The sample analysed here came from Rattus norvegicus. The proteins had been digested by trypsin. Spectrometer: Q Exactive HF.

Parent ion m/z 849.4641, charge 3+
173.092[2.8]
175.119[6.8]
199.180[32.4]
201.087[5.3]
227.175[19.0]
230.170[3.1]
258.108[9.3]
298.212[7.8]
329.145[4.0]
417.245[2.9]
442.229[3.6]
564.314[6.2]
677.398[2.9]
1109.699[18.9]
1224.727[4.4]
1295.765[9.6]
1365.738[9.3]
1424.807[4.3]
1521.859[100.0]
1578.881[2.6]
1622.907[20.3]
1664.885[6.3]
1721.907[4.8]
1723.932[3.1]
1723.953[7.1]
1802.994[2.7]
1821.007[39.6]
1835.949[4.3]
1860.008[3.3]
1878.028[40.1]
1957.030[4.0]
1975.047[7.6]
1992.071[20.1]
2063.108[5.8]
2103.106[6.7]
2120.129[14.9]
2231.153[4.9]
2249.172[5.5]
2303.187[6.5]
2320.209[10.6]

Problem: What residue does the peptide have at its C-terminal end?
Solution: R, arginine.

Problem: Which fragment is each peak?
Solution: y_1 = 175.119; y_3 = 417.245; y_4 = 564.314; y_5 = 677.398; y_6 = 1109.699; y_7 = 1224.727; y_8 = 1295.765; y_9 = 1424.807; y_10 = 1521.859; y_11 = 1622.907; y_12 = 1723.953; y_13 = 1821.007; y_14 = 1878.028; y_15 = 1992.071; y_16 = 2063.108; y_17 = 2120.129; y_18 = 2249.172; y_19 = 2320.209; b_2 = 227.175; b_3 = 298.212; y_13-H2O = 1802.994; y_14-H2O = 1860.008; y_15-NH3 = 1975.047; y_17-NH3 = 2103.106; y_18-H2O = 2231.153; y_19-NH3 = 2303.187; a_2 = 199.180; int AE-CO = 173.092; int AE = 201.087; int AEG = 258.108; int AEGA = 329.145

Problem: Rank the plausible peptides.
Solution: IIAEGANGPTTPEADK(+304.21)IFLER
P(correct): 0.99
Close rivals: nothing close